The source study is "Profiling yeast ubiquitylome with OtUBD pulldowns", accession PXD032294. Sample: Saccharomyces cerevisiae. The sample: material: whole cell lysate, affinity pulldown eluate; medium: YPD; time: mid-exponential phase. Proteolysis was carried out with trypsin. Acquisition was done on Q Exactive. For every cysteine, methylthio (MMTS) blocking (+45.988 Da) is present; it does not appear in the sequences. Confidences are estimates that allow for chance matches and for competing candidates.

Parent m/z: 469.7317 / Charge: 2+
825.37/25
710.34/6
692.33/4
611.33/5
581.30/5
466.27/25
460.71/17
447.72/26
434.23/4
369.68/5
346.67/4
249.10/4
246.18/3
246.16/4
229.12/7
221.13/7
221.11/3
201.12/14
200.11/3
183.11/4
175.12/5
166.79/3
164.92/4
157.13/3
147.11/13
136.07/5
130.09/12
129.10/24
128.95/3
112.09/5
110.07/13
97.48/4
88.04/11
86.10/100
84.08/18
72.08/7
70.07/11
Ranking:
* IDEDYRK (prob. 99%)
PTMs: none | Theoretical neutral mass: 937.4505 Da | Mass error: -1.8 ppm | Bonds covered: 5 of 6 | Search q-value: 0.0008 | From protein: Nucleoporin NUP157 (NUP157, P40064) | Taxon: Saccharomyces cerevisiae | Precursor neutral mass: 937.449 Da | Order not fixed by the main ion series: Y5-R6
Interpreted peaks:
825.37/25 (y6)
710.34/6 (y5)
692.33/4 (y5-H2O)
611.33/5 (?)
581.30/5 (y4)
466.27/25 (y3)
460.71/17 (?)
447.72/26 (?)
434.23/4 (?)
369.68/5 (?)
346.67/4 (y5-H2O(2+))
249.10/4 (?)
246.18/3 (?)
246.16/4 (?)
229.12/7 (b2)
221.13/7 (?)
221.11/3 (?)
201.12/14 (a2)
200.11/3 (?)
183.11/4 (?)
175.12/5 (?)
166.79/3 (?)
164.92/4 (?)
157.13/3 (?)
147.11/13 (y1)
136.07/5 (immonium Y)
130.09/12 (y1-NH3)
129.10/24 (y1-H2O)
128.95/3 (?)
112.09/5 (immonium R-NH3)
110.07/13 (?)
97.48/4 (?)
88.04/11 (immonium D)
86.10/100 (immonium L/I)
84.08/18 (immonium K-NH3)
72.08/7 (?)
70.07/11 (?)